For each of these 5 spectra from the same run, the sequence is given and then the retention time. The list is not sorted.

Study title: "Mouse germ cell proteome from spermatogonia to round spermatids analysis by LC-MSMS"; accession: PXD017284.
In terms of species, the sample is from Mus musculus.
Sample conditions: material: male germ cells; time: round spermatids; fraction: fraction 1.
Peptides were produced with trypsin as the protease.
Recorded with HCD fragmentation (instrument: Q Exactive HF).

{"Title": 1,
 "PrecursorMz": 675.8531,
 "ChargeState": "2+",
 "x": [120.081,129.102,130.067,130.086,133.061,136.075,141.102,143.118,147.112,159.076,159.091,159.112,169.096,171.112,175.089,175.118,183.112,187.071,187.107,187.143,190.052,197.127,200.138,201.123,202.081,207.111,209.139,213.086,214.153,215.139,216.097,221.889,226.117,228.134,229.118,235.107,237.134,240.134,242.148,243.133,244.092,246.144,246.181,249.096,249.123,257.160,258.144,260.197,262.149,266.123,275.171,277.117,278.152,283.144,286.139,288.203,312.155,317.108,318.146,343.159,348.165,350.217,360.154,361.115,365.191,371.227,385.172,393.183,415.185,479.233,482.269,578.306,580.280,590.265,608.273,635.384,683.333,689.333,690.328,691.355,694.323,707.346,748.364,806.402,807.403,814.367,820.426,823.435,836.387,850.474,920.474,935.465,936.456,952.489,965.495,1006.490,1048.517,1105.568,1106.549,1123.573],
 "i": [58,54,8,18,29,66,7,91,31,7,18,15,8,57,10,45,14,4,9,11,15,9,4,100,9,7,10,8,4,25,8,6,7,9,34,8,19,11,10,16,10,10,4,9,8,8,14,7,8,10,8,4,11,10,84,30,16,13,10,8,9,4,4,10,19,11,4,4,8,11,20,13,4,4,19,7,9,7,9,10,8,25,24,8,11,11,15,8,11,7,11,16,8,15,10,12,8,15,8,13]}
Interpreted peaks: 133.061 y1 +N, 246.144 y2 +I, 482.269 y4 +HV, 823.435 y7 +NVQ, 952.489 y8 +E, 171.112 b2 +GL, 286.139 b3 +D, 1006.490 b9, 1105.568 b10 +V, 228.134 y2-H2O, 229.118 y2-NH3, 806.402 y7-NH3, 935.465 y8-NH3, 143.118 a2, 258.144 a3, 343.159 internal-ENV, 350.217 internal-HVI, 365.191 internal-VQH, 479.233 internal-NVQH
Rank 1: GLDIENVQHVIN [99%]
Retention time: 60.9 min

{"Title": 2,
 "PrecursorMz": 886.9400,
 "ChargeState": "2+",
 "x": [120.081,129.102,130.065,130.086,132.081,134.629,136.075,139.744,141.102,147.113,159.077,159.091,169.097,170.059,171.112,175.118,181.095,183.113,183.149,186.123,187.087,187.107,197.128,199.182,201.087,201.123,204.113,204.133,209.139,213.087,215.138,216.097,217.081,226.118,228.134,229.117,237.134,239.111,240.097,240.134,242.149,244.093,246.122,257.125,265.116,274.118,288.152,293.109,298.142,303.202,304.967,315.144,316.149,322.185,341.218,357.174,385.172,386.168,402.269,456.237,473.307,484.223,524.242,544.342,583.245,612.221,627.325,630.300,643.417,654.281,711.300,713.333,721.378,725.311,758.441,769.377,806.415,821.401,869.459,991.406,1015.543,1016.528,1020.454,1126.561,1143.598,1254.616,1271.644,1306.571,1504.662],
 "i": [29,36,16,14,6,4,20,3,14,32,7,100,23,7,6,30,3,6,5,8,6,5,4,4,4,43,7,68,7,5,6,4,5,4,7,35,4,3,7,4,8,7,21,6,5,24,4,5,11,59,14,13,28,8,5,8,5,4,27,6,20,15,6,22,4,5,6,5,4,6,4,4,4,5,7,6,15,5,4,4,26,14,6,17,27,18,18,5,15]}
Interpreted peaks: 147.113 y1 +K, 204.133 y2 +G, 303.202 y3 +V, 402.269 y4 +V, 473.307 y5 +A, 544.342 y6 +A, 643.417 y7 +V, 758.441 y8 +D, 1015.543 y10 +EQ, 1143.598 y11 +Q, 1271.644 y12 +Q, 229.117 b2 +N(+0.98)L, 316.149 b3 +S, 129.102 y1-H2O, 130.086 y1-NH3, 186.123 y2-H2O, 187.107 y2-NH3, 869.459 y9-NH3, 1126.561 y11-NH3, 1254.616 y12-NH3, 627.325 y12-H2O^2, 298.142 b3-H2O, 484.223 b4-H2O, 201.123 a2, 288.152 a3, 171.112 internal-VA, 216.097 internal-QD-CO, 242.149 internal-VAA, 244.093 internal-QD, 246.122 internal-SW-CO, 257.125 internal-QQ, 274.118 internal-SW, 315.144 internal-WQ, 341.218 internal-VAAV, 357.174 internal-DVAA, 386.168 internal-QQE, 159.091 immonium W
Rank 1: N(+0.98)LSWQQEQDVAAVVGK [99%]
Retention time: 68.7 min

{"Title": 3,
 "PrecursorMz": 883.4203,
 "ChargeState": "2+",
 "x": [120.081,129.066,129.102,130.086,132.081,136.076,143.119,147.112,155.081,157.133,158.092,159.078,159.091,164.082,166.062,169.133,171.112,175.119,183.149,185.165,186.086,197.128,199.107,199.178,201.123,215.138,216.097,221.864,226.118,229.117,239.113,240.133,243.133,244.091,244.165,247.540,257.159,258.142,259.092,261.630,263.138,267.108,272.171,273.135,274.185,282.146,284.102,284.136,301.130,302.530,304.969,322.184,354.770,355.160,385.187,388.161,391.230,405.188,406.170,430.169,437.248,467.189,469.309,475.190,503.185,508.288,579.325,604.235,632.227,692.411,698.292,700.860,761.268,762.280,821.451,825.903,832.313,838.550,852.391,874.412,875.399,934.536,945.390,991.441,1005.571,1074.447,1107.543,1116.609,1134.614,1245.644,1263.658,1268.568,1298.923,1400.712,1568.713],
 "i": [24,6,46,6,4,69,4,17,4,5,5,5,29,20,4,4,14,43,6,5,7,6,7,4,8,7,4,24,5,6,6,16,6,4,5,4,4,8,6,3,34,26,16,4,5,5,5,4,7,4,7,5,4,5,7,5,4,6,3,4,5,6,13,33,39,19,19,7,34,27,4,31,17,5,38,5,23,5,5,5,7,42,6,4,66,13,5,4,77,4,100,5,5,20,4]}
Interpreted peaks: 175.119 y1 +R, 274.185 y2 +V, 437.248 y3 +Y, 508.288 y4 +A, 579.325 y5 +A, 692.411 y6 +L, 821.451 y7 +E, 934.536 y8 +L, 1005.571 y9 +A, 1134.614 y10 +E, 1263.658 y11 +E, 1400.712 y12 +H, 700.860 y12^2, 825.903 y14^2 +SY, 503.185 b4, 632.227 b5 +E, 761.268 b6 +E, 832.313 b7 +A, 945.390 b8 +L, 1074.447 b9 +E, 158.092 y1-NH3, 257.159 y2-NH3, 1116.609 y10-H2O, 1245.644 y11-H2O, 475.190 a4, 604.235 a5, 874.412 precursor-H2O^2, 215.138 internal-LE-CO, 239.113 internal-HE-CO, 243.133 internal-LE, 259.092 internal-EE, 263.138 internal-YV, 267.108 internal-HE, 273.135 internal-YH-CO, 301.130 internal-YH, 388.161 internal-SYH, 430.169 internal-YHE, 467.189 internal-HEEA, 136.076 immonium Y
Rank 1: N(+0.98)SYHEEALELAAYVR [99%]
Retention time: 73.4 min

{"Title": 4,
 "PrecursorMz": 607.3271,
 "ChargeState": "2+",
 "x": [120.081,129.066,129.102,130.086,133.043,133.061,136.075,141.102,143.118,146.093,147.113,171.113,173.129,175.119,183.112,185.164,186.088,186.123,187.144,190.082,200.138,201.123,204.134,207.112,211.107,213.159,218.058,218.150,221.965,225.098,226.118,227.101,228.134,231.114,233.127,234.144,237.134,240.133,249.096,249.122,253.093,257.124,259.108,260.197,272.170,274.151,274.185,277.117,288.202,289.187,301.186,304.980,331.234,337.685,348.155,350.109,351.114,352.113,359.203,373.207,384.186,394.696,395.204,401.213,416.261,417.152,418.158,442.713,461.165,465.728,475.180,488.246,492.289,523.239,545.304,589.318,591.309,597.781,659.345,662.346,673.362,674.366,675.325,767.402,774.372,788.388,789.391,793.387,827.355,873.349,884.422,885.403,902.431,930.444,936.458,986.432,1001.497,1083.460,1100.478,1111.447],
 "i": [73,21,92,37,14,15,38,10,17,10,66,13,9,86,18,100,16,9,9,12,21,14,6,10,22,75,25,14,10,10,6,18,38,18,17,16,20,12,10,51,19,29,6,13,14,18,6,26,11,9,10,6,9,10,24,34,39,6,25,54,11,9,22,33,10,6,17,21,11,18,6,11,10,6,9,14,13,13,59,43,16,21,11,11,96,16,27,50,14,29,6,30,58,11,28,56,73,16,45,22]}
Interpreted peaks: 175.119 y1 +R, 288.202 y2 +L, 416.261 y3 +Q, 545.304 y4 +E, 659.345 y5 +N, 774.372 y6 +N(+0.98), 902.431 y7 +Q, 1001.497 y8 +V, 213.159 b2 +LV, 884.422 y7-H2O, 885.403 y7-NH3, 442.713 y7-H2O^2, 185.164 a2
Rank 1: LVVQN(+0.98)NEQLR [98%]
Retention time: 31.7 min

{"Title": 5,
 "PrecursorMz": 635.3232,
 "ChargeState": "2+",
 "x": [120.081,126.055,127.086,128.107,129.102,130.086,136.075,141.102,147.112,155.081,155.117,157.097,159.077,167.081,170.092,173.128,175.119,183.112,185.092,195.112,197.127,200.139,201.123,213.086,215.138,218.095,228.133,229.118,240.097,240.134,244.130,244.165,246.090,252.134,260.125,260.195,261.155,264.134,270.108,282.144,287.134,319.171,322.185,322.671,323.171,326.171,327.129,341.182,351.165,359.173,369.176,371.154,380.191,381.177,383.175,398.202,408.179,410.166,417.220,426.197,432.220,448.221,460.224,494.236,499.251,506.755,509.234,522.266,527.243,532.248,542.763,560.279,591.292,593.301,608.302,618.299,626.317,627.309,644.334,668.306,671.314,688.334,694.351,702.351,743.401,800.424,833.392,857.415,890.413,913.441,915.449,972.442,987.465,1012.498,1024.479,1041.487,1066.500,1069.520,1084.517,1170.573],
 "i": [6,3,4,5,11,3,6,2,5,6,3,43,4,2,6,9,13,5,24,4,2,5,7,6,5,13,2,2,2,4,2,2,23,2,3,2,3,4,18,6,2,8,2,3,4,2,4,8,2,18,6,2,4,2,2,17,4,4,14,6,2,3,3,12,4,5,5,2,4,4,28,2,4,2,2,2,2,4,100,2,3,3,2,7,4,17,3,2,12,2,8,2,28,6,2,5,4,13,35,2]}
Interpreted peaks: 175.119 y1 +R, 319.171 y3 +GS, 644.334 y6 +PVE, 322.671 y6^2, 743.401 y7 +V, 800.424 y8 +G, 915.449 y9 +D, 1012.498 y10 +P, 506.755 y10^2, 1069.520 y11 +G, 1170.573 y12 +T, 201.123 b2 +VT, 527.243 b6, 626.317 b7 +V, 627.309 y6-NH3, 183.112 b2-H2O, 240.134 b3-H2O, 509.234 b6-H2O, 608.302 b7-H2O, 173.128 a2, 499.251 a6, 270.108 internal-GPD, 326.171 internal-PVE, 327.129 internal-GPDG, 369.176 internal-PDGV, 371.154 internal-TGPD
Rank 1: VTGPDGVPVEGSR [99%]
Retention time: 29.5 min